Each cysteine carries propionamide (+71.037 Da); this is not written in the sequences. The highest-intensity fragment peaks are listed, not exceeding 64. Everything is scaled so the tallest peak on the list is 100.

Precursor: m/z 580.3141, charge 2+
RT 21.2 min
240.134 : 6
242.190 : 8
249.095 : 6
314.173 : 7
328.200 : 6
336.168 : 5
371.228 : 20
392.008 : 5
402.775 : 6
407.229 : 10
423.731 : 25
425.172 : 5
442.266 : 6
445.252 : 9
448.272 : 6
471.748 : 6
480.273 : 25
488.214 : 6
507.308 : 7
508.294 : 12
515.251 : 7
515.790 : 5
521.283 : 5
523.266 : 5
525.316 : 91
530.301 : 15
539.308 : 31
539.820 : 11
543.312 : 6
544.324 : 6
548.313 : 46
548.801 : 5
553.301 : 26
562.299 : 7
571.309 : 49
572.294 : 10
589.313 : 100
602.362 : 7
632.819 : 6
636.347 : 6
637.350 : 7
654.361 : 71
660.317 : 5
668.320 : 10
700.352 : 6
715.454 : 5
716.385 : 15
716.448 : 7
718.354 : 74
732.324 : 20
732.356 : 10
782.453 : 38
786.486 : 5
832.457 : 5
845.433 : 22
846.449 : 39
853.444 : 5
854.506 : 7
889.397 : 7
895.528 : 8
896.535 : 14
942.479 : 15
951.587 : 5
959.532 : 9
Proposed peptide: EALKEPM(+15.99)VAR
Probability: 75%
Not ruled out: EALKEP(+15.99)MVAR [25%]
The peaks do not settle the modification site.
Explained peaks for the leading candidate:
240.134 : 6 = unknown
242.190 : 8 = unknown
249.095 : 6 = unknown
314.173 : 7 = b3
328.200 : 6 = y3-NH3
336.168 : 5 = unknown
371.228 : 20 = LKE internal
392.008 : 5 = unknown
402.775 : 6 = unknown
407.229 : 10 = unknown
423.731 : 25 = y7²⁺
425.172 : 5 = unknown
442.266 : 6 = b4
445.252 : 9 = unknown
448.272 : 6 = y8-CH4SO²⁺
471.748 : 6 = unknown
480.273 : 25 = y8²⁺
488.214 : 6 = unknown
507.308 : 7 = unknown
508.294 : 12 = unknown
515.251 : 7 = unknown
515.790 : 5 = y9²⁺
521.283 : 5 = unknown
523.266 : 5 = unknown
525.316 : 91 = y5-CH4SO
530.301 : 15 = unknown
539.308 : 31 = unknown
539.820 : 11 = unknown
543.312 : 6 = a5
544.324 : 6 = unknown
548.313 : 46 = parent-CH4SO²⁺
548.801 : 5 = unknown
553.301 : 26 = b5-H2O
562.299 : 7 = unknown
571.309 : 49 = b5
572.294 : 10 = unknown
589.313 : 100 = y5
602.362 : 7 = unknown
632.819 : 6 = unknown
636.347 : 6 = unknown
637.350 : 7 = unknown
654.361 : 71 = y6-CH4SO
660.317 : 5 = unknown
668.320 : 10 = unknown
700.352 : 6 = y6-H2O
715.454 : 5 = unknown
716.385 : 15 = unknown
716.448 : 7 = unknown
718.354 : 74 = y6
732.324 : 20 = unknown
732.356 : 10 = unknown
782.453 : 38 = y7-CH4SO
786.486 : 5 = unknown
832.457 : 5 = unknown
845.433 : 22 = unknown
846.449 : 39 = y7
853.444 : 5 = unknown
854.506 : 7 = unknown
889.397 : 7 = unknown
895.528 : 8 = unknown
896.535 : 14 = unknown
942.479 : 15 = unknown
951.587 : 5 = unknown
959.532 : 9 = y8

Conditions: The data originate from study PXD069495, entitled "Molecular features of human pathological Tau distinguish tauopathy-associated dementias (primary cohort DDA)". Species sampled: Homo sapiens. Conditions of this sample: material: cerebral cortex; clinical group: Alzheimer disease; extract: sarkosyl-insoluble fraction. The digest was prepared with trypsin. Spectra from timsTOF Pro.